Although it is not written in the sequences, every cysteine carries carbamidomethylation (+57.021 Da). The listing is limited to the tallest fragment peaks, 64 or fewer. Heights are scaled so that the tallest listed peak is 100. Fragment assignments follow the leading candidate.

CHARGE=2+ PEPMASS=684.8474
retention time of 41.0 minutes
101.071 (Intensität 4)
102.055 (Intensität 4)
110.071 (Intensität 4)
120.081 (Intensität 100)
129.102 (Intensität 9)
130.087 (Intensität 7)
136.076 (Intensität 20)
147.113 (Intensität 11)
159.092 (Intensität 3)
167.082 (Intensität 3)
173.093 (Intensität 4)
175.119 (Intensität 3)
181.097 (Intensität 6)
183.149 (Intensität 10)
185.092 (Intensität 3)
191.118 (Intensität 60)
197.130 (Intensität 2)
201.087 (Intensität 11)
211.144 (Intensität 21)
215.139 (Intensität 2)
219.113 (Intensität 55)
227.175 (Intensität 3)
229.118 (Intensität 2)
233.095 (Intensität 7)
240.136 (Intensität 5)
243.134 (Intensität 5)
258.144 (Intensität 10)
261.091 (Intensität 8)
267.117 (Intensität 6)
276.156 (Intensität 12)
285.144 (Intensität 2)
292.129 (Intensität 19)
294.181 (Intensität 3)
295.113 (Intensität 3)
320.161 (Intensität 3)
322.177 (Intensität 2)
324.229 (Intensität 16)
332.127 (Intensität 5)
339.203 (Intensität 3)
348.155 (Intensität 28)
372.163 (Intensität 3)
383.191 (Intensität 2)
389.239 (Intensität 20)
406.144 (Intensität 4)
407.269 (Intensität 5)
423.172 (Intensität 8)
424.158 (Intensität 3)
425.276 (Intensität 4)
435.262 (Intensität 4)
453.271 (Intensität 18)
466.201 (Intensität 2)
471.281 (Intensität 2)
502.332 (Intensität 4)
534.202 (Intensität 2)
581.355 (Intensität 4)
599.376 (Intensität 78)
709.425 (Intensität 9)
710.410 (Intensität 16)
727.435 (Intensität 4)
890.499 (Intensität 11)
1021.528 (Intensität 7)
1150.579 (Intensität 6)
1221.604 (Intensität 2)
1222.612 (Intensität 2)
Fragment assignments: 101.071 -> Imm-Q | 102.055 -> Imm-E | 120.081 -> Imm-F | 129.102 -> y1-H2O | 130.087 -> y1-NH3 | 136.076 -> Imm-Y | 147.113 -> y1 | 173.093 -> int AE-CO | 183.149 -> int PL-CO | 191.118 -> a2 | 201.087 -> int AE | 211.144 -> int PL | 215.139 -> int LE-CO | 219.113 -> b2 | 227.175 -> int LL | 233.095 -> int EM-CO | 243.134 -> int LE | 258.144 -> y2-H2O | 261.091 -> int EM | 267.117 -> int MY-CO | 276.156 -> y2 | 292.129 -> int YQ | 295.113 -> int MY | 320.161 -> a3 | 324.229 -> int PLL | 332.127 -> int AEM | 339.203 -> int QPL | 348.155 -> b3 | 389.239 -> y3 | 423.172 -> int MYQ | 453.271 -> int PLLE | 599.376 -> y5 | 709.425 -> y6-H2O | 710.410 -> y6-NH3 | 727.435 -> y6 | 890.499 -> y7 | 1150.579 -> y9
Best match: FAEMYQPLLEK - 99%
Elemental formula: C64H97N13O18S; Calculated mass: 1367.6795 Da; Intensity explained: 87%; Backbone bonds with an ion: 8 of 10; Observed mass: 1367.680 Da; Order not shown by the fragments: F1-A2, P7-L8

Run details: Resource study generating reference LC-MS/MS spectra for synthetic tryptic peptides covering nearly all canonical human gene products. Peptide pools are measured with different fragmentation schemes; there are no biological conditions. Experimental condition: run type: standard. Precursor fragmentation: HCD. These are synthetic peptides, not a digest.